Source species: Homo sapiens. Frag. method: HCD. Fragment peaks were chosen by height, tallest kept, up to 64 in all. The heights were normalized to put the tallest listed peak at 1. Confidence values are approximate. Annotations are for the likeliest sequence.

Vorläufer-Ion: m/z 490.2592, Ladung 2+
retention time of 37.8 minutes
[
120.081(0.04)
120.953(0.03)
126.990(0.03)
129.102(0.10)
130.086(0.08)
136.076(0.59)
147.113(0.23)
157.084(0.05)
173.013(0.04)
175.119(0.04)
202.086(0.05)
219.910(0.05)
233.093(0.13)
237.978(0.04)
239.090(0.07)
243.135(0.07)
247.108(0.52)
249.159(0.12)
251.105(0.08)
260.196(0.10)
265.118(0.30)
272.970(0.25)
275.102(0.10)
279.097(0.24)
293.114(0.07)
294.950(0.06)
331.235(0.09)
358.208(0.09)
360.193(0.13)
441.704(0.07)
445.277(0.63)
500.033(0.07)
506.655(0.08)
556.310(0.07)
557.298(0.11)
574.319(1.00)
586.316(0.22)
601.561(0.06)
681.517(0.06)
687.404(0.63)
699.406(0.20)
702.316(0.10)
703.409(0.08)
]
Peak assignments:
ion	m/z
y1	147.113
y2	260.196
y3	331.235
y4	445.277
y5	574.319
y6	687.404
b2	293.114
y1-H2O	129.102
y1-NH3	130.086
y5-H2O	556.310
y5-NH3	557.298
b2-H2O	275.102
b6-H2O	702.316
a2	265.118
int(LE)	243.135
imm Y	136.076
Likeliest peptide: EYLENALK
Certainty: secure
Modified residues: none
Formula: C44H70N10O15
Calculated monoisotopic mass: 978.5022 Da
Precursor error: +1.7 ppm
Share of listed intensity explained: 60%
Bond coverage: 6 of 7
Stretches of unproven order: E1-Y2